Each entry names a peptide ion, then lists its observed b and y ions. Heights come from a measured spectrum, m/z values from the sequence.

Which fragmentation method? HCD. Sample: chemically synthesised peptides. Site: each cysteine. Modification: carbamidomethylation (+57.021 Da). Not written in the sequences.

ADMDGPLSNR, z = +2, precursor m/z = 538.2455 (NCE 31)
(175.119, 70) y1
(187.071, 210) b2
(289.162, 70) y2
(293.669, 70) y5++
(318.112, 40) b3
(322.180, 50) y6++
(376.194, 270) y3
(433.139, 60) b4
(445.213, 70) y8++
(489.278, 60) y4
(490.160, 20) b5
(586.331, 440) y5
(643.352, 999) y6
(758.379, 699) y7
(889.420, 190) y8
(1004.447, 40) y9

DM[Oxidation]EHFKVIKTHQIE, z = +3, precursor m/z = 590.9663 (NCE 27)
(148.060, 700) y1
(261.145, 500) y2
(452.205, 200) b7++
(508.747, 200) b8++
(627.310, 100) y5
(690.393, 200) y11++
(691.848, 400) b11++
(754.915, 300) y12++
(755.405, 500) y6
(755.877, 999) b12++
(804.334, 200) b6
(812.419, 300) b13++
(903.403, 100) b7
(1016.487, 100) b8

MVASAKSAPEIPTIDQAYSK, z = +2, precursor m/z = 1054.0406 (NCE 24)
(231.116, 40) b2
(234.145, 60) y2
(302.153, 50) b3
(389.185, 60) b4
(397.208, 90) y3
(460.222, 150) b5
(468.245, 60) y4
(588.317, 160) b6
(596.304, 190) y5
(675.349, 260) b7
(711.331, 170) y6
(746.387, 839) b8
(824.433, 180) y15++
(843.439, 30) b9
(855.940, 80) b17++
(859.952, 20) y16++
(903.468, 80) y17++
(925.463, 30) y8
(937.472, 40) b18++
(938.986, 150) y18++
(972.482, 80) b10
(980.988, 30) b19++
(1022.515, 849) y9
(1085.566, 519) b11
(1135.599, 110) y10
(1264.642, 30) y11
(1361.695, 999) y12
(1396.750, 50) b14
(1432.732, 160) y13
(1511.777, 110) b15
(1519.764, 350) y14
(1639.836, 40) b16
(1647.859, 70) y15
(1710.873, 50) b17
(1718.896, 20) y16
(1873.936, 30) b18

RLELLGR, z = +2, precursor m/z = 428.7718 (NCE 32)
(175.119, 799) y1
(232.140, 120) y2
(270.192, 90) b2
(345.224, 120) y3
(399.235, 599) b3
(458.309, 480) y4
(512.319, 609) b4
(587.351, 539) y5
(625.403, 509) b5
(682.425, 430) b6
(700.435, 999) y6

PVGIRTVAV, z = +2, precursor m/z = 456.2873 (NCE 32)
(118.086, 60) y1
(189.123, 50) y2
(197.128, 110) b2
(254.150, 30) b3
(312.695, 30) b6++
(362.229, 40) b7++
(397.748, 30) b8++
(545.341, 40) y5
(624.383, 30) b6
(658.425, 30) y6
(715.446, 999) y7
(723.451, 50) b7
(794.488, 70) b8
(814.515, 440) y8

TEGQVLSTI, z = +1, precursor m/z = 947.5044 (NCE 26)
(231.098, 140) b2
(233.150, 50) y2
(288.119, 50) b3
(320.182, 50) y3
(416.178, 599) b4
(433.266, 70) y4
(515.246, 999) b5
(532.334, 160) y5
(628.330, 899) b6
(660.393, 40) y6
(715.362, 350) b7
(816.410, 240) b8

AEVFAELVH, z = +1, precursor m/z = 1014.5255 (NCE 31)
(156.077, 849) y1
(201.087, 300) b2
(255.145, 490) y2
(300.155, 509) b3
(368.229, 370) y3
(447.224, 400) b4
(497.272, 240) y4
(518.261, 380) b5
(568.309, 200) y5
(647.304, 999) b6
(715.377, 200) y6
(760.388, 509) b7
(814.446, 80) y7
(859.456, 130) b8

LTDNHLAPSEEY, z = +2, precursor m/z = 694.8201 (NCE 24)
(182.081, 430) y1
(215.139, 70) b2
(311.124, 150) y2
(431.725, 20) b8++
(440.166, 40) y3
(475.241, 30) b9++
(527.198, 30) y4
(539.762, 200) b10++
(581.268, 80) b5
(604.283, 559) b11++
(624.251, 799) y5
(694.352, 240) b6
(765.389, 999) b7
(862.442, 40) b8
(949.474, 60) b9
(1078.516, 280) b10
(1174.501, 40) y10
(1207.559, 220) b11
(1275.549, 20) y11

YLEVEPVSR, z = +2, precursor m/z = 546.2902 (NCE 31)
(175.119, 200) y1
(229.640, 60) y4++
(262.151, 20) y2
(277.155, 330) b2
(406.197, 130) b3
(458.272, 549) y4
(587.315, 310) y5
(686.383, 380) y6
(815.426, 999) y7
(928.510, 130) y8

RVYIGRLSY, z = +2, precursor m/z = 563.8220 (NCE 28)
(182.081, 859) y1
(256.177, 150) b2
(269.113, 999) y2
(373.227, 869) b6++
(419.240, 170) b3
(429.769, 200) b7++
(473.285, 629) b8++
(532.324, 470) b4
(589.346, 110) b5
(595.320, 200) y5
(708.404, 240) y6
(871.467, 889) y7
(970.536, 949) y8

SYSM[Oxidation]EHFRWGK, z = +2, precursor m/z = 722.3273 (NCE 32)
(147.113, 268) y1
(204.134, 268) y2
(251.103, 524) b2
(338.135, 256) b3
(390.214, 366) y3
(415.725, 207) y6++
(480.246, 122) y7++
(485.170, 49) b4
(527.724, 183) b8++
(546.315, 536) y4
(553.764, 171) y8++
(597.280, 682) y9++
(614.213, 49) b5
(620.764, 49) b9++
(649.275, 110) b10++
(678.811, 171) y10++
(693.383, 901) y5
(751.272, 183) b6
(830.442, 999) y6
(898.340, 85) b7
(959.485, 512) y7
(1054.441, 134) b8
(1106.520, 97) y8
(1193.552, 268) y9